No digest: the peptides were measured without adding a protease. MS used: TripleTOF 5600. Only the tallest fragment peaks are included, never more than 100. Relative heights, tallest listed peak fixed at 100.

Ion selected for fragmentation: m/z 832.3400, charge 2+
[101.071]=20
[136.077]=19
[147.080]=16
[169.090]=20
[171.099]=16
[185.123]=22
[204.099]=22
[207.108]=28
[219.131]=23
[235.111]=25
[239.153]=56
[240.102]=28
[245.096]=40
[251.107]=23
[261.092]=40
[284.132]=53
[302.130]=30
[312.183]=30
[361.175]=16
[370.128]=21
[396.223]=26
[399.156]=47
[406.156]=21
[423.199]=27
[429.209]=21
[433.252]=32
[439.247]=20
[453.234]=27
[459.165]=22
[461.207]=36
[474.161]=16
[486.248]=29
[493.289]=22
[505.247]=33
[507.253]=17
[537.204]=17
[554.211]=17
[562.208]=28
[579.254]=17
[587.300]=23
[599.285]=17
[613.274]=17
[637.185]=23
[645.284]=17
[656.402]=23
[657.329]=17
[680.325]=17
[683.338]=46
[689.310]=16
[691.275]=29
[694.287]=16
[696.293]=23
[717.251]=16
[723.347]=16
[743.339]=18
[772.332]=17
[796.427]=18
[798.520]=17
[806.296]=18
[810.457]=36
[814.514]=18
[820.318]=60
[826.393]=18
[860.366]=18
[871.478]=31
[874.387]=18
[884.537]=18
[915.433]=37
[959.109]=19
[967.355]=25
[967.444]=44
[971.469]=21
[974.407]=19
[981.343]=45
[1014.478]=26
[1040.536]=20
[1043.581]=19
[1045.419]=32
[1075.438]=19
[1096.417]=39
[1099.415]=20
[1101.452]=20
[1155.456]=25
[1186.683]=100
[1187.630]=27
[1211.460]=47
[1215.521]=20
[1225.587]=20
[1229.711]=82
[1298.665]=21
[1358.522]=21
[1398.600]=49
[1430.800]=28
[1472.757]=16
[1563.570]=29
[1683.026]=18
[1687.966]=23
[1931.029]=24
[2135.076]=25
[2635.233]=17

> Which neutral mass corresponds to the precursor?
The value is 1662.665 Da, the product of (m/z − 1.00728) and 2.

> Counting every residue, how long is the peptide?
Its length is 14 residues.

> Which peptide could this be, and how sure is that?
DPADYEEFEDFSSL - 99%

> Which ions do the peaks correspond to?
Y immonium = 136.077, y2 = 219.131, b3 = 284.132, b4 = 399.156, y4 = 453.234, b5 = 562.208, b6 = 691.275, b7 = 820.318, y7-H2O = 826.393, b8 = 967.355, b9 = 1096.417, b10 = 1211.460, b11 = 1358.522

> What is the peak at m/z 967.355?
The signal at m/z 967.355 is annotated b8: the first 8 residues (DPADYEEF), charge 1+.

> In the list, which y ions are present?
y2 and y4.